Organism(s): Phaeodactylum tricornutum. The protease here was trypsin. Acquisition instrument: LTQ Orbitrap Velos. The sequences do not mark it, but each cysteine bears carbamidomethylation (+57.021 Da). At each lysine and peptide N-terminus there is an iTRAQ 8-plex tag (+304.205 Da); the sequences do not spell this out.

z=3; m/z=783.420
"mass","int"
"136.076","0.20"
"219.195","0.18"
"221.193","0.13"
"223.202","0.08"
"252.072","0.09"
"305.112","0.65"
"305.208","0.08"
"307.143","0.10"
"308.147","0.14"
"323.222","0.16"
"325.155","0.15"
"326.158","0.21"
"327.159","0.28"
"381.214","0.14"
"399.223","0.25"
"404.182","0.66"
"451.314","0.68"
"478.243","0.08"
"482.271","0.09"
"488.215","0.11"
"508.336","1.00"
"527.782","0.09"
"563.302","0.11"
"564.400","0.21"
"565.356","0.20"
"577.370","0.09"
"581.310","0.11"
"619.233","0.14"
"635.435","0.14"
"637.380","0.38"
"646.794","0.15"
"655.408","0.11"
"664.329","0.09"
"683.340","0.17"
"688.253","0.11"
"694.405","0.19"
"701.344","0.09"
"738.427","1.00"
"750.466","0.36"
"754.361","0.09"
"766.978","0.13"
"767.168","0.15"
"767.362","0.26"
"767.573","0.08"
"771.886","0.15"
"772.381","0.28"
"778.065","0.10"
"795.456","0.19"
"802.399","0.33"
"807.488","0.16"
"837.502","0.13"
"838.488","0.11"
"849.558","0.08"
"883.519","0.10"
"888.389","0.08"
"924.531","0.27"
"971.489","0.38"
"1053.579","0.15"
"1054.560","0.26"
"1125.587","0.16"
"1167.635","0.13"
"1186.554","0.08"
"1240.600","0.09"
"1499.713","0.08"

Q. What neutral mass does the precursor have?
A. Taking the proton mass 1.00728 off the m/z and then multiplying by 3 gives 2347.238 Da.

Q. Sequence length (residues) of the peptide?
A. It has 16 residues.

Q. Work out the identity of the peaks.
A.
451.314  y1
564.400  y2
635.435  y3
750.466  y4
795.456  b4
1054.560  b6
1125.587  b7
1240.600  b8
1499.713  b11
563.302  b2-H2O

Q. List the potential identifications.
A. EFTICVADSGDVDAIK
Certainty: 90%
Next best: none in contention

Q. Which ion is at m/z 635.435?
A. The ion y3 gives the peak at m/z 635.435; it corresponds to the last 3 residues (AIK), charge 1+.

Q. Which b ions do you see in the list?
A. b4, b6, b7, b8 and b11.

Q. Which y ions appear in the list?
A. y1, y2, y3 and y4.